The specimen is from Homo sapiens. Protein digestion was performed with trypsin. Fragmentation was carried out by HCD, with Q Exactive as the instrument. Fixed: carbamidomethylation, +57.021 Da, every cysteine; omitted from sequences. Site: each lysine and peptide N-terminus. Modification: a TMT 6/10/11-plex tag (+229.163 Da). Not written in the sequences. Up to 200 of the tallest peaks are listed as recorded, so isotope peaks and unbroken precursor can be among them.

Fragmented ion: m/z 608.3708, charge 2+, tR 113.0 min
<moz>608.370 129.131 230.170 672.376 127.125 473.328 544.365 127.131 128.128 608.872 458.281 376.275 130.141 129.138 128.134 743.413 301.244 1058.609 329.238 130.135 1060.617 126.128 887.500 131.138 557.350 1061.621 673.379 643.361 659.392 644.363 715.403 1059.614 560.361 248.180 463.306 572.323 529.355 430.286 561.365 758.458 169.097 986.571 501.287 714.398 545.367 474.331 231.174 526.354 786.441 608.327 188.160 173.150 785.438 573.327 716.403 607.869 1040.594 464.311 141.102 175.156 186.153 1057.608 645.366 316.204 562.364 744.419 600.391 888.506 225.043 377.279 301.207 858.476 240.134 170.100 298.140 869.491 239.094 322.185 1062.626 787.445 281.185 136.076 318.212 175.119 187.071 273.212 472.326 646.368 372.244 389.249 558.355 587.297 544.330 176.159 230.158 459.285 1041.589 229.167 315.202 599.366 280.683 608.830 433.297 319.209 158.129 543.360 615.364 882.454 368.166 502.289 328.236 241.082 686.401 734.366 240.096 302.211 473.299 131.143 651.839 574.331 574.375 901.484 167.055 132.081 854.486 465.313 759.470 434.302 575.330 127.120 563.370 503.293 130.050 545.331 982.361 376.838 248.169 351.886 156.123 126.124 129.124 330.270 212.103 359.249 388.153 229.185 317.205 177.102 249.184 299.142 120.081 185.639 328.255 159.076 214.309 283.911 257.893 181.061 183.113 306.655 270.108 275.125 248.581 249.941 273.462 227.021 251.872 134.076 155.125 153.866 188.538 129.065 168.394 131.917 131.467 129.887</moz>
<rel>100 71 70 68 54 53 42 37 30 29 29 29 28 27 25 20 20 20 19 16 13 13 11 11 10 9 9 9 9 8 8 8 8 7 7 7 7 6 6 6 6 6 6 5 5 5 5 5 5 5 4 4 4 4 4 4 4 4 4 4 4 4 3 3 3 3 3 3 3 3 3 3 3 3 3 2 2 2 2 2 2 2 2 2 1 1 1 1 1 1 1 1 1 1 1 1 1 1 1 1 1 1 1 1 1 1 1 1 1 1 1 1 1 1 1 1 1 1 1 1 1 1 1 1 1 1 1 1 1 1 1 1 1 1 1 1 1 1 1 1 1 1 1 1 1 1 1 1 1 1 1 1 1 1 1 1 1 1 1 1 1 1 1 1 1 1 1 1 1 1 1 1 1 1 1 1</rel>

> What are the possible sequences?
- VEVDAPK - 99%

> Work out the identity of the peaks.
126.124 reporter; 126.128 reporter; 127.120 reporter; 127.125 reporter; 127.131 reporter; 128.128 reporter; 128.134 reporter; 129.124 reporter; 129.131 reporter; 129.138 reporter; 130.135 reporter; 130.141 reporter; 131.138 reporter; 131.143 reporter; 141.102 AP-CO internal; 159.076 DA-CO internal; 169.097 AP internal; 187.071 DA internal; 230.170 tag ion; 231.174 tag ion 13C; 301.244 a_1; 329.238 b_1; 359.249 y_1-NH3; 376.275 y_1; 377.279 y_1 13C; 430.286 a_2; 458.281 b_2; 459.285 b_2 13C; 473.328 y_2; 474.331 y_2 13C; 526.354 y_3-H2O; 529.355 a_3; 544.365 y_3; 545.367 y_3 13C; 557.350 b_3; 558.355 b_3 13C; 599.366 precursor-H2O++; 608.370 precursor++; 608.872 precursor++ 13C; 659.392 y_4; 672.376 b_4; 673.379 b_4 13C; 743.413 b_5; 744.419 b_5 13C; 758.458 y_5; 869.491 y_6-H2O; 887.500 y_6; 888.506 y_6 13C

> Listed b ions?
b1, b2, b3, b4 and b5.

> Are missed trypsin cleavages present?
Zero missed sites.

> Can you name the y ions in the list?
y1, y2, y3, y4, y5 and y6.